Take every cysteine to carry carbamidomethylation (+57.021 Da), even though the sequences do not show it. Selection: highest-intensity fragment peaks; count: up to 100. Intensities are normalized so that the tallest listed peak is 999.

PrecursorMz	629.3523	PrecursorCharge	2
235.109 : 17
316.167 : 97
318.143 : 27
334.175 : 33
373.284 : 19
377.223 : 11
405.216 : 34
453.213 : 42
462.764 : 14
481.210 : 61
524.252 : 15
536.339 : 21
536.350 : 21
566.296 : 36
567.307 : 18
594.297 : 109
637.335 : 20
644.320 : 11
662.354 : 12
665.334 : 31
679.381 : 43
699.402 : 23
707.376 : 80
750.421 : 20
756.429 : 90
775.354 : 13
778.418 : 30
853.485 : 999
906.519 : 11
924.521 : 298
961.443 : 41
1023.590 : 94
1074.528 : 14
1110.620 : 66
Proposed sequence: FSVAPGYYLLK
Chance of being right: 0.99
Backbone bonds with an ion: 8 of 10
Ions assigned: 853.485 y7 | 924.521 y8 | 594.297 int. PGYYL | 316.167 b3-H2O | 1023.590 y9 | 756.429 y6 | 707.376 int. PGYYLL | 1110.620 y10 | 481.210 int. PGYY | 405.216 b4 | 334.175 b3 | 318.143 int. PGY | 699.402 y5 | 536.339 y4 | 373.284 y3 | 235.109 b2 | 462.764 y8++

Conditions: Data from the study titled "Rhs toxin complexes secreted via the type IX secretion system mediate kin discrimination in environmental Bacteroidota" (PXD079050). The sample originates from Chryseobacterium nematophagum. Sample conditions: material: culture supernatant (secreted proteins); genotype: wild type; time: overnight culture; extract: TCA precipitation. Digestion: trypsin. For these measurements the instrument was timsTOF HT.